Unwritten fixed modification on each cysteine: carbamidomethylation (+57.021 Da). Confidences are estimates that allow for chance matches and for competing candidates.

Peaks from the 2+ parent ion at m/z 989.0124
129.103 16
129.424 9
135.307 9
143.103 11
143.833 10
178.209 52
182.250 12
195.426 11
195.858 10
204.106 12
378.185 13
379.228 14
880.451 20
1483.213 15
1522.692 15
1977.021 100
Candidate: KLEDELQQIEEKFEAK (prob. 0.60); anything else (prob. 0.40)
Peaks accounted for: 129.103 (y1-H2O+); 880.451 (y7+); 1977.021 (precursor+)

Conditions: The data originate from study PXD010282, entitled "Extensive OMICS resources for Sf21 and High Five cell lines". Organisms in this study: Spodoptera frugiperda and Trichoplusia ni. The sample: strain: High Five; material: cells; extract: tryptic peptides, high pH reversed-phase prefractionated; method: MaxQuant Andromeda peak list, HCD FTMS. The protease used was trypsin. The software merged each recognised isotope cluster into one peak at charge 1.